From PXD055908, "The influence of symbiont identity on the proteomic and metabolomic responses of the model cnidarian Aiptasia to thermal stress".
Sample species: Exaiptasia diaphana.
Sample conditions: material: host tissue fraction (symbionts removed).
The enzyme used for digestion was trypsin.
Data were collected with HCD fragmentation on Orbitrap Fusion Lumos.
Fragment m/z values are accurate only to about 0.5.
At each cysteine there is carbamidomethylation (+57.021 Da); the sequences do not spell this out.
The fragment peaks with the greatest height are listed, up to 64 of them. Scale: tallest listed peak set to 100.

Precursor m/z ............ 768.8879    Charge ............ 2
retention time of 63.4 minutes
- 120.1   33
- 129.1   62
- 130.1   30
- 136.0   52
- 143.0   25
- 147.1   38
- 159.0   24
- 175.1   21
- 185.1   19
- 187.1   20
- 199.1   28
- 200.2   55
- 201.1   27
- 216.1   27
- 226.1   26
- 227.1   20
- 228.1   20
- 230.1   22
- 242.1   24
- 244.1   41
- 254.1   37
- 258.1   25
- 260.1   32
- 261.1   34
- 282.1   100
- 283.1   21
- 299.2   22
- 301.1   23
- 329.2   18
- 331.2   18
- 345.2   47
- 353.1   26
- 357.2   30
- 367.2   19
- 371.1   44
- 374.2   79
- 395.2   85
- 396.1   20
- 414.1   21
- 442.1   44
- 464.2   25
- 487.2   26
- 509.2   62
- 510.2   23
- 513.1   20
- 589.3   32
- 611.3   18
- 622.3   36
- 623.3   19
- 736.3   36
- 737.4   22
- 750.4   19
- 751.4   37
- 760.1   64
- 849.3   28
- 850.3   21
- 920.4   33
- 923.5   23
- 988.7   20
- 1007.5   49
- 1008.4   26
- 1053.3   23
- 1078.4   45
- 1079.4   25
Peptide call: QDSGAASALFSQINK
Certainty: 99%
Calculated mass: 1535.7580 Da | Precursor error: +2.1 ppm | Intensity explained: 40% | Bond coverage: 11 of 14 | Source protein: Adenylyl cyclase-associated protein (A0A913XY35)
Ion assignments:
- F immonium, 120.1
- y1-H2O+, 129.1
- y1+, 147.1
- a2+, 216.1
- b2+, 244.1
- y2+, 261.1
- b3+, 331.2
- y3-NH3+, 357.2
- b4-NH3+, 371.1
- y3+, 374.2
- b5-NH3+, 442.1
- b6-NH3+, 513.1
- y5+, 589.3
- y6+, 736.3
- y6+ M+1, 737.4
- parent-H2O++, 760.1
- y7+, 849.3
- y8+, 920.4
- y9+, 1007.5
- y9+ M+1, 1008.4
- y10+, 1078.4
- y10+ M+1, 1079.4